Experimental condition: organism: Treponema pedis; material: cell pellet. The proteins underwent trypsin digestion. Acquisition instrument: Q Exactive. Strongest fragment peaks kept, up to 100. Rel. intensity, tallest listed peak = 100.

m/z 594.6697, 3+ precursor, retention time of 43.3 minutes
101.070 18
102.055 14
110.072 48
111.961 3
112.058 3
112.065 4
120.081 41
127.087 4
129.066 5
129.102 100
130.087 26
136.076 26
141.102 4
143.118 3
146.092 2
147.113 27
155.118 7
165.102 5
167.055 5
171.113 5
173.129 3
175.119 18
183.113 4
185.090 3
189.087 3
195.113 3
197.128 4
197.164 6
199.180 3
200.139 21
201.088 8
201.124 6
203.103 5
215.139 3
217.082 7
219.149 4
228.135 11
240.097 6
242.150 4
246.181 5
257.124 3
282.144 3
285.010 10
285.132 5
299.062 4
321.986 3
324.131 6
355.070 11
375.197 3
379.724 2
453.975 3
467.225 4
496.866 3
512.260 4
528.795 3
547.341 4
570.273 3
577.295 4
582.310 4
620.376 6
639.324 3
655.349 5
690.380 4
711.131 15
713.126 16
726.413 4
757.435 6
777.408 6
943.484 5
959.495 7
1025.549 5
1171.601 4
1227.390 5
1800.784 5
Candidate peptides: {"KIQQLDIGEHFVQVK": 0.99}
PTMs: none
Molecular formula: C81H132N22O23
Error: +2.1 ppm
Bonds covered: 7 of 14
From protein: Sigma factor regulatory protein (TPE_1494, S6A8K5)
Measured neutral mass: 1780.987 Da
Stretches of unproven order: K1-L5, I7-E9, V12-Q13
Annotation:
imm Q: 101.07
imm E: 102.06
imm H: 110.07
imm F: 120.08
y1-H2O: 129.10
y1-NH3: 130.09
y1: 147.11
y2: 246.18
GEH internal: 324.13
HFVQ internal: 512.26
y9(2+): 528.80
y5: 620.38
b11(2+): 655.35
b6: 726.41
y6: 757.44
y10: 1171.60